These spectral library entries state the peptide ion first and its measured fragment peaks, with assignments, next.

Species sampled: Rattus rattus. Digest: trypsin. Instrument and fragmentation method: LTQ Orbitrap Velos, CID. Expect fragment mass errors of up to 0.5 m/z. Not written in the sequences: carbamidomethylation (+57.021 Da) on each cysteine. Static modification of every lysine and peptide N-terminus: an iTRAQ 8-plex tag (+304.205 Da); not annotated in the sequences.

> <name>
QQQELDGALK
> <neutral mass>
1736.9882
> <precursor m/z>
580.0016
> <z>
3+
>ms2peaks
201.21/7
203.22/3
205.20/1
219.23/5
221.33/2
223.29/1
258.19/1
282.89/5 [y2++]
286.26/2
305.35/4
337.91/1
346.58/1
388.44/2
404.52/1
409.88/9 [b4++]
415.37/1
433.38/15 [b1]
434.44/2 [b1 M+1]
450.44/6
451.42/100 [y1]
452.40/15 [y1 M+1]
453.38/1
457.76/1
461.11/2 [y6++]
466.28/9 [b5++]
466.96/3
469.64/1
486.35/1
493.36/2
499.32/1
514.99/4
523.89/7 [b6++]
529.39/1
533.38/1
542.66/3
543.47/7
544.37/3
546.41/2
548.50/1
552.40/30 [b7++]
553.32/2
585.18/1
588.03/50 [b8++]
588.88/4
596.29/1
613.07/2
614.33/2
622.78/7
623.44/3
635.56/7 [y3]
636.49/1 [y3 M+1]
644.55/25 [b9++ or y9-H2O++]
645.41/2
653.45/3 [y9++]
662.35/4
663.04/3
671.45/5 [b3-H2O]
672.34/1 [b3-H2O M+1]
689.47/5 [b3]
690.52/1 [b3 M+1]
692.54/11 [y4]
693.55/2 [y4 M+1]
699.62/2
704.06/2
713.17/2
714.23/1
717.65/7
742.45/2
748.63/4
759.62/5
760.70/8
761.62/1
789.54/1
799.43/2
807.59/8 [y5]
808.63/2 [y5 M+1]
813.07/2
817.78/1
818.51/13 [b4]
819.49/4 [b4 M+1]
877.22/8
878.21/2
931.60/4 [b5]
1046.64/2
1103.64/2
1156.61/2
1157.57/1
1174.65/8 [b8]
1175.63/4 [b8 M+1]
Match confidence: very strong, 99%

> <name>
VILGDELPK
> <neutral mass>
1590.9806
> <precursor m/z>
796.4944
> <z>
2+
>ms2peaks
304.29/5
305.27/9
348.31/3
376.36/19 [a1]
377.41/2
403.35/6
404.32/77 [b1]
405.40/9 [b1 M+1]
451.37/20 [y1]
489.41/8 [a2]
490.41/2
516.42/5
517.36/62 [b2]
518.33/9 [b2 M+1]
530.37/6 [y2-H2O]
547.34/5
548.35/100 [y2]
549.35/14 [y2 M+1]
572.35/2
602.49/6 [a3]
629.52/2
630.50/42 [b3]
631.49/9 [b3 M+1]
643.65/2
658.54/2
661.49/13 [y3]
662.49/4 [y3 M+1]
683.47/7
687.53/12 [b4]
704.59/3
705.64/2
733.53/2
740.43/3
744.45/3
745.24/2
752.93/3
768.59/3
771.43/4
772.59/16 [y4-H2O]
800.29/3
801.65/2
802.57/40 [b5]
803.57/13 [b5 M+1]
857.53/4
903.63/3 [a6]
904.61/2
905.62/10 [y5]
906.72/4 [y5 M+1]
930.62/4
931.63/35 [b6]
932.59/11 [b6 M+1]
944.58/3 [y6-H2O]
960.26/2
961.64/4
962.59/53 [y6]
963.61/19 [y6 M+1]
970.65/3
998.79/2
1016.67/6 [a7]
1017.71/3
1026.70/7 [b7-H2O]
1027.67/3 [b7-H2O M+1]
1041.39/2
1043.60/4
1044.67/54 [b7]
1045.65/29 [b7 M+1]
1046.80/2
1069.60/2
1074.87/3
1075.67/40 [y7]
1076.65/18 [y7 M+1]
1141.76/3 [b8]
1158.72/5
1159.77/3
1187.70/4
1188.71/57 [y8]
1189.70/28 [y8 M+1]
1269.74/4
1270.79/3
1286.78/4
1287.79/60
1288.77/35
1369.73/3
1370.79/3
1371.80/6
1372.75/6
1373.77/17
1374.77/10
1427.83/2
1430.01/2
1431.82/3
1443.90/2
1444.79/2
1445.82/5
1446.89/3
1447.84/5
1448.80/2
1449.80/5
1450.95/4
1451.98/3
Match confidence: very strong, 99%

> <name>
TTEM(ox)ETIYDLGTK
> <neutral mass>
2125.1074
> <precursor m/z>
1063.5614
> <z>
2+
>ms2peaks
312.15/9
362.37/9
371.25/11
373.25/32
374.31/13
377.89/14
388.29/50
391.26/11
392.23/10
406.38/26 [b1]
451.33/34 [y1]
552.36/9 [y2]
608.52/9 [a3]
609.43/15 [y3]
636.33/14 [b3]
637.49/8
701.35/7
704.37/8
719.50/14
722.50/100 [y4]
723.44/18 [y4 M+1]
778.54/7
782.60/8
819.86/18
824.41/8
837.53/20 [y5]
848.59/7
866.52/9
876.71/8
877.82/7
882.54/7
905.63/12
912.45/14 [b5]
931.63/11
932.55/10
949.56/14
981.31/8
982.59/8 [y6-H2O]
995.49/21 [b6-H2O]
996.81/9
1000.54/62 [y6]
1001.57/18 [y6 M+1]
1011.53/12
1012.95/8
1013.69/24 [b6]
1032.22/25
1070.07/8
1098.80/7
1108.64/31 [b7-H2O]
1109.64/25 [b7-H2O M+1]
1113.78/17 [y7]
1126.66/39 [b7]
1127.53/11 [b7 M+1]
1151.55/10
1214.83/20 [y8]
1216.01/17 [y8 M+1]
1225.67/21
1233.65/12
1251.66/7
1289.74/32 [b8]
1322.69/10
1340.81/35
1341.74/26
1342.71/9
1386.72/13 [b9-H2O]
1404.71/79 [b9]
1405.84/33 [b9 M+1]
1422.07/7
1427.82/9
1436.94/10
1453.80/20
1460.75/8
1507.61/10
1517.84/32 [b10]
1518.75/16 [b10 M+1]
1556.03/7
1574.89/10 [b11]
1587.90/9
1592.32/7
1613.03/9
1629.84/9
1657.10/12
1658.05/14
1692.83/10
1722.01/10
1739.95/8
1758.05/27
1758.97/26
1804.03/13
1804.90/10
1822.00/37
1823.02/30
1824.05/12
1844.12/18
1905.87/8
1907.16/7
1908.03/22
1908.91/16
1984.09/8
1985.12/10
Match confidence: very strong, 99%